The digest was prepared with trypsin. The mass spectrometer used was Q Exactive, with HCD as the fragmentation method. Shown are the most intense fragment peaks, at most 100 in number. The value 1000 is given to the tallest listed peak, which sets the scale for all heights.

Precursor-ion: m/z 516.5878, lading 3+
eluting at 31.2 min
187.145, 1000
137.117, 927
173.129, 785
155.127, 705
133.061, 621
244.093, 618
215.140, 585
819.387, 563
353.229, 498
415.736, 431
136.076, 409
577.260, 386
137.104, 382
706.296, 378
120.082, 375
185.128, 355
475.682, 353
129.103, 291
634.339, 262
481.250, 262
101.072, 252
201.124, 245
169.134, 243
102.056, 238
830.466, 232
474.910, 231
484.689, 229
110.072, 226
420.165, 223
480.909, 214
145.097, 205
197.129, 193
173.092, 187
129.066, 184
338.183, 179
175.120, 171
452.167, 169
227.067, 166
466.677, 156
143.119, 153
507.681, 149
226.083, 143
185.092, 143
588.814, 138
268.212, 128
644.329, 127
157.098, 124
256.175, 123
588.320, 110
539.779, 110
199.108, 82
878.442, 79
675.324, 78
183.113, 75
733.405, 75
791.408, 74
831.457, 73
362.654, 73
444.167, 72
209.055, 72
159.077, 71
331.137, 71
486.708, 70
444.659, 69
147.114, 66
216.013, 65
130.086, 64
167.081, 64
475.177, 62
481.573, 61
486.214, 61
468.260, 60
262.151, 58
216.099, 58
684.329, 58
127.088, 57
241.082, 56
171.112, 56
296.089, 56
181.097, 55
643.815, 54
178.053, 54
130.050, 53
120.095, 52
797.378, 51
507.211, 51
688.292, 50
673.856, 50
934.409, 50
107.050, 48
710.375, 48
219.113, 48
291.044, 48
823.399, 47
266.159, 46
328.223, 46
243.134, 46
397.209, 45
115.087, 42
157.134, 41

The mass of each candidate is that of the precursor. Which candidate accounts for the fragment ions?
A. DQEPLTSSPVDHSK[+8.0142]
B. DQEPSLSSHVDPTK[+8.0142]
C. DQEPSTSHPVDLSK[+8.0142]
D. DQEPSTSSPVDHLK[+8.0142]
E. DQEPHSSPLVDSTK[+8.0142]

Answer: B
The counts of b and y ions that match are 5 for A, 9 for B, 4 for C, 5 for D and 5 for E.

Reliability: 99%
Fragment ions: 155.127 [y1] | 256.175 [y2] | 353.229 [y3] | 468.260 [y4] | 791.408 [y7] | 878.442 [y8] | 539.779 [y10++] | 588.320 [y11++] | 244.093 [b2] | 137.117 [y1-H2O] | 643.815 [y12-H2O++] | 644.329 [y12-NH3++] | 226.083 [b2-H2O] | 227.067 [b2-NH3] | 216.099 [a2] | 101.072 [imm(Q)] | 102.056 [imm(E)] | 110.072 [imm(H)]